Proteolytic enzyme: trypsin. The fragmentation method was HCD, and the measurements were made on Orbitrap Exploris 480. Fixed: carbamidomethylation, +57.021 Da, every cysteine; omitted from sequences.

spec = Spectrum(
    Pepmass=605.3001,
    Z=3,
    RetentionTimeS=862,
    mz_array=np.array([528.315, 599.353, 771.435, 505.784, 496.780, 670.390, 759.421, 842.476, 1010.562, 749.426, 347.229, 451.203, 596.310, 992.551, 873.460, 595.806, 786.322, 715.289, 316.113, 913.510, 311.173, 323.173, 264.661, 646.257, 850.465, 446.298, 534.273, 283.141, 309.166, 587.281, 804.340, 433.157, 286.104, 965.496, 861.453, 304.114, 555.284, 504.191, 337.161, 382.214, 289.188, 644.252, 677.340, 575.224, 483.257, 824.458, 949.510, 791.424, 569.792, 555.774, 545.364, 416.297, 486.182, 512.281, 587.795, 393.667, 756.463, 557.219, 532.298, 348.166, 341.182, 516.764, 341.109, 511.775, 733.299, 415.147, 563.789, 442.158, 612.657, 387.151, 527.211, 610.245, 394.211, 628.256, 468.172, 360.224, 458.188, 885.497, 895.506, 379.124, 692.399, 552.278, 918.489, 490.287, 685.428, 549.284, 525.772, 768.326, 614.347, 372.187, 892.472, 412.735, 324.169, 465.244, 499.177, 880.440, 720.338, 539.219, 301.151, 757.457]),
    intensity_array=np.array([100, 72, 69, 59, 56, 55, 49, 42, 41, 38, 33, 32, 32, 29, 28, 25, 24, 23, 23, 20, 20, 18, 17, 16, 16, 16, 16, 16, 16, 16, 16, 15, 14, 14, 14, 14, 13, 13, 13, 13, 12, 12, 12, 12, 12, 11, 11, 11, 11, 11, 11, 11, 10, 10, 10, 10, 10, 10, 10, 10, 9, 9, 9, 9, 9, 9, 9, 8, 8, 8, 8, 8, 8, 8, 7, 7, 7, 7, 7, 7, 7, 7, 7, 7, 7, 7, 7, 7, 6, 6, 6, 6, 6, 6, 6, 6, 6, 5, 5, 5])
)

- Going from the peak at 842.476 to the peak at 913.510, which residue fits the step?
  Difference 71.034, in line with alanine (A) (residue mass 71.037).

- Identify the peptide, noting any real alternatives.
  STDEAAASAPAATAAPAAAAK (confidence 99%)

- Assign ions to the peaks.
  264.661 = y6++ | 286.104 = b3-H2O | 289.188 = y3 | 301.151 = internal AAAS | 304.114 = b3 | 311.173 = internal APAA | 316.113 = internal DEA | 341.182 = internal PAAT | 360.224 = y4 | 387.151 = internal DEAA | 412.735 = y10-H2O++ | 415.147 = b4-H2O | 433.157 = b4 | 483.257 = internal PAATAA | 486.182 = b5-H2O | 496.780 = y12-H2O++ | 504.191 = b5 | 505.784 = y12++ | 528.315 = y6 | 532.298 = y13-H2O++ | 557.219 = b6-H2O | 575.224 = b6 | 599.353 = y7 | 628.256 = b7-H2O | 670.390 = y8 | 715.289 = b8-H2O | 733.299 = b8 | 771.435 = y9 | 786.322 = b9-H2O | 804.340 = b9 | 824.458 = y10-H2O | 842.476 = y10 | 895.506 = y11-H2O | 913.510 = y11 | 992.551 = y12-H2O | 1010.562 = y12

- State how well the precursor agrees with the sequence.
  Referenced to the computed m/z of 605.3024, the error is -3.8 ppm.

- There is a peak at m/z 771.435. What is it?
  mz=771.435; ion=y9; description=the last 9 residues (TAAPAAAAK), charge 1+